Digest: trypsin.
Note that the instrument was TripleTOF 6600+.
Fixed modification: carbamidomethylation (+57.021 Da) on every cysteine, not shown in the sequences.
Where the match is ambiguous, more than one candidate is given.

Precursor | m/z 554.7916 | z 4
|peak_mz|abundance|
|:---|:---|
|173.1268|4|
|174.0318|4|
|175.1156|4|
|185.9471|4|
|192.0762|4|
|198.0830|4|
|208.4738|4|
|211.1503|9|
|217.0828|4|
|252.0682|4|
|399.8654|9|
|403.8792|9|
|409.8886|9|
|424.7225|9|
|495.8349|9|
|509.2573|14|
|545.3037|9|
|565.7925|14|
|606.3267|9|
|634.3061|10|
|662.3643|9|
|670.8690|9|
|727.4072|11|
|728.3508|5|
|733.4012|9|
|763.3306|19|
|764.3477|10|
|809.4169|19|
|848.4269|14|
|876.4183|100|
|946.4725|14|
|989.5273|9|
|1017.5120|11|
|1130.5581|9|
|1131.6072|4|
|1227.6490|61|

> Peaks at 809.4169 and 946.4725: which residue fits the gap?
Gap of 137.0556 observed, consistent with residue mass 137.0589 for histidine (H).

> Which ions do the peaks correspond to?
175.1156 [y1 +R], 545.3037 [y4 +IEQ], 809.4169 [y6 +TY], 946.4725 [y7 +H], 1017.5120 [y8 +A], 509.2573 [y8²⁺], 565.7925 [y9²⁺ +I], 1227.6490 [y10 +P], 409.8886 [y10³⁺], 670.8690 [y11²⁺ +L], 727.4072 [y12²⁺ +L], 634.3061 [b5], 763.3306 [b6 +E], 876.4183 [b7 +L], 662.3643 [y11-NH3²⁺], 848.4269 [a7]

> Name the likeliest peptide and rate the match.
SQRFDELLPIAHTYIEQR [99%]

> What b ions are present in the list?
b5, b6 and b7.

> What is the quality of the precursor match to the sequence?
m/z (calc) = 554.7919; error = -0.6 ppm.